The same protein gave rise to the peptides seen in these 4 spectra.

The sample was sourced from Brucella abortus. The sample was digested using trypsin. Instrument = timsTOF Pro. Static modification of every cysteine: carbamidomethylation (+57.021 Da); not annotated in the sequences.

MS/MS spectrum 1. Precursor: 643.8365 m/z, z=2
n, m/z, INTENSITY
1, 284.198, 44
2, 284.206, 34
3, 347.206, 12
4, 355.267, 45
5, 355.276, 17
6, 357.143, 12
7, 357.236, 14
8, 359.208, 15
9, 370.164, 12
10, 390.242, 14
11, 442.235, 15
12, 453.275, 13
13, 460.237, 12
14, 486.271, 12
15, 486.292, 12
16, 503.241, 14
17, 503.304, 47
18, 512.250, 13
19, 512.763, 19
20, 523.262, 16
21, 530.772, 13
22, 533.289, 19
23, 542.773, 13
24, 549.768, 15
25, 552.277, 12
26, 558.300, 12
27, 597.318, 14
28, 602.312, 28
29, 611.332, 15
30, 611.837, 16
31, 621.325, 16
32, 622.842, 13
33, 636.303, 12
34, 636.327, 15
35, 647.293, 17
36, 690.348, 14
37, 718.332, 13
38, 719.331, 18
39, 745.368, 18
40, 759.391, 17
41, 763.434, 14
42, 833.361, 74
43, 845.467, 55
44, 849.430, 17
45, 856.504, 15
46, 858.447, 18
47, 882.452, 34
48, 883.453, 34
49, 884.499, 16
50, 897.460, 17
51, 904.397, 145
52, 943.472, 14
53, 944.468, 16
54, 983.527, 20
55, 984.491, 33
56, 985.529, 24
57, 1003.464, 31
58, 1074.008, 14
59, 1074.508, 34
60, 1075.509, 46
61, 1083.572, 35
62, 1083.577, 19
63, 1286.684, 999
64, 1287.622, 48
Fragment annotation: y9 (904.40) | y8 (833.36) | b3 (284.20) | b9 (883.45) | y11 (1074.51) | y10 (1003.46) | y6 (647.29) | y7 (718.33)
Possible identities:
  LVAVADANEDAAK [99%]

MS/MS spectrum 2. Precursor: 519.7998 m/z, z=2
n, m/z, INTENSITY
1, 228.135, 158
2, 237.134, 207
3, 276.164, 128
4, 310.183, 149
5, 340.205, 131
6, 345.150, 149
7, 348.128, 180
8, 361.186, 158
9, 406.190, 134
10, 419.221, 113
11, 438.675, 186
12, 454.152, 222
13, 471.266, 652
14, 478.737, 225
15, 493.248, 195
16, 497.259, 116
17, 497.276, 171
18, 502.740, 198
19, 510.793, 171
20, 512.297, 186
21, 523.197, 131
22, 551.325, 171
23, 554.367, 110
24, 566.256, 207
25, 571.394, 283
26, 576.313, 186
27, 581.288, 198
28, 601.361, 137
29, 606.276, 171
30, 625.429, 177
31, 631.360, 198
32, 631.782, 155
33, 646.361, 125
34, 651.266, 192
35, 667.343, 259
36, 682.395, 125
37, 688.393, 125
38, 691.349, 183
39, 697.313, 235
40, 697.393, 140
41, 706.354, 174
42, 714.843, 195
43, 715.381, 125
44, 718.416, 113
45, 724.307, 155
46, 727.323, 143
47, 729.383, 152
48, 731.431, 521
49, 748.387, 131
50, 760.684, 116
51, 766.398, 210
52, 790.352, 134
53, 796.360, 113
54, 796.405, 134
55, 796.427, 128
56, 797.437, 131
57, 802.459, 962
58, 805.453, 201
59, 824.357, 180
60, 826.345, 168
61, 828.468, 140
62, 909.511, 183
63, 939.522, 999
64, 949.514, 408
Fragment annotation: y8 (939.52) | y7 (802.46) | y6 (731.43) | y5 (571.39) | b2 (237.13) | b5 (581.29) | p-H2O++ (510.79) | y5-NH3 (554.37)
Possible identities:
  VHACLAVIR [99%]

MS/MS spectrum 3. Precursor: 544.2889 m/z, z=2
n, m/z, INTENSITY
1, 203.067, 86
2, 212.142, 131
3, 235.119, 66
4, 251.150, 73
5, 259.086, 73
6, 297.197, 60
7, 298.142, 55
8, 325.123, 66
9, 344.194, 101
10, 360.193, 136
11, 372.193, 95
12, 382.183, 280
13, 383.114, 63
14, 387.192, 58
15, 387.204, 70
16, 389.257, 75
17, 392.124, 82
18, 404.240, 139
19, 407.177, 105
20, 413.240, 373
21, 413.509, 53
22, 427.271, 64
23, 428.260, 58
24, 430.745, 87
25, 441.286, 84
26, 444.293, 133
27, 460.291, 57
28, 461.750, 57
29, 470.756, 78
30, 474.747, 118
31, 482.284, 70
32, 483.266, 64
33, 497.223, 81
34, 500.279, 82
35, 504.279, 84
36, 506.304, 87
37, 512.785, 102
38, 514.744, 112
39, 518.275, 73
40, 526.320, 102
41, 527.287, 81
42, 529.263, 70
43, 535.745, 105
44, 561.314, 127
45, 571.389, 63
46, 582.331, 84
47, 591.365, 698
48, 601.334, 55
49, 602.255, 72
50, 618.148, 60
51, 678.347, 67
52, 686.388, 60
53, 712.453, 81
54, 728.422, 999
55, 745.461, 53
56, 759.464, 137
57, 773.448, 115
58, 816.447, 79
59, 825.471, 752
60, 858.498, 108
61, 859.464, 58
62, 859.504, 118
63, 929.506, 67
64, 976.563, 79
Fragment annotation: y6 (728.42) | y7 (825.47) | y5 (591.37) | y7++ (413.24) | y4 (444.29) | b4 (497.22) | y8++ (470.76) | internal PH (235.12) | y4-NH3 (427.27) | y8-H2O++ (461.75)
Possible identities:
  FDPHFVAVR [99%]

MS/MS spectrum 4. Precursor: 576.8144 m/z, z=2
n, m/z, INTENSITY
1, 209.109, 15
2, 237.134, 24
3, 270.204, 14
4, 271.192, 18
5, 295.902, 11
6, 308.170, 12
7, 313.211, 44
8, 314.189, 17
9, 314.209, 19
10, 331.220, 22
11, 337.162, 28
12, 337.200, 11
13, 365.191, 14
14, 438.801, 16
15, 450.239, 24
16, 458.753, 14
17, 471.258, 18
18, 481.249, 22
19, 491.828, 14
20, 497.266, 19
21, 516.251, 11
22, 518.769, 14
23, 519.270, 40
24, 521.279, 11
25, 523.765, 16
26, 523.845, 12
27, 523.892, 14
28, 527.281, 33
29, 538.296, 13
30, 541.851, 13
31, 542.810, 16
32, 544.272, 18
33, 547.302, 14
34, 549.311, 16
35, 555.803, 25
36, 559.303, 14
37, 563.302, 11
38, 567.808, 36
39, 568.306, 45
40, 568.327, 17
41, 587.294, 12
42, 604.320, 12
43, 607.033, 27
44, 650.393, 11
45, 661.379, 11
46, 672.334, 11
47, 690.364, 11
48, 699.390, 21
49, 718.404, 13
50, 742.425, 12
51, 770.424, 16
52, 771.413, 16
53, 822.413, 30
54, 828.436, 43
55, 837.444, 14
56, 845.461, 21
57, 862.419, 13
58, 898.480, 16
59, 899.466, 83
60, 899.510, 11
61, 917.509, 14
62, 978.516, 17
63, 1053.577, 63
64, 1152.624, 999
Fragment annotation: p (1152.62) | y9-NH3 (899.47) | p-NH3++ (568.31) | y2-H2O (313.21) | y8-NH3 (828.44) | p-H2O++ (567.81) | y10++ (527.28) | b9 (822.41) | internal HAGA (337.16) | y9-NH3++ (450.24) | b2 (237.13) | y2 (331.22) | b10-NH3++ (481.25) | y8 (845.46) | y6-H2O (699.39) | y2-NH3 (314.19) | b10 (978.52) | y7-NH3 (771.41) | y7-H2O (770.42) | y9-H2O (898.48) | b6 (549.31) | b4 (365.19) | y9++ (458.75) | y10-NH3++ (518.77) | b3 (308.17) | y5 (604.32) | y5-NH3 (587.29) | a4 (337.20) | y4-NH3 (516.25)
Possible identities:
  VHAGAIASDRR [99%]

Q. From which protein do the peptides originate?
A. IdhA, myo-inositol 2-dehydrogenase (idhA, Q578J6).

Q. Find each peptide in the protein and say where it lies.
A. VHAGAIASDRR (16-26), LVAVADANEDAAK (29-41), VHACLAVIR (102-110), FDPHFVAVR (124-132).

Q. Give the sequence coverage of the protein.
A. The protein has 334 residues and they cover 42 of them (13%).